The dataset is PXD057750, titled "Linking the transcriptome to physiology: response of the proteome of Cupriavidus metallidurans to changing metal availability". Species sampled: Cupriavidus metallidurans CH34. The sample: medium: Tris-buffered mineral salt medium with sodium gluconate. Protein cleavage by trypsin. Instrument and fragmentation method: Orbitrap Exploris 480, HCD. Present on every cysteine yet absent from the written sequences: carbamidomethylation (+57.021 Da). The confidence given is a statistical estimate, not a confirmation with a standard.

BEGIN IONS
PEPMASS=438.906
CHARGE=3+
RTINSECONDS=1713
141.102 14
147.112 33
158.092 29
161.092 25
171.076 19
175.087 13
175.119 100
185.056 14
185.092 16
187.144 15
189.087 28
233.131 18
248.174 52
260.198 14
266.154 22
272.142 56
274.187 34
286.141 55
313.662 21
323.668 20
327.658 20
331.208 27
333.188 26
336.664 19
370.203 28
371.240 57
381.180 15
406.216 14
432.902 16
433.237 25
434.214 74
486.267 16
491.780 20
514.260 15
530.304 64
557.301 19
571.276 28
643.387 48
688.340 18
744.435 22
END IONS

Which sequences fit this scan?
RGYGHTLGNALR
Conf.: 99%

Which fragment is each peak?
175.119 is y1, 434.214 is b4, 530.304 is y5, 286.141 is b5++, 643.387 is y6, 158.092 is y1-NH3, 571.276 is b5, 744.435 is y7, 327.658 is b6-H2O++, 336.664 is b6++, 432.902 is parent-H2O+++, 514.260 is b10++, 406.216 is a4

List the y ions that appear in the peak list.
y1, y5, y6 and y7.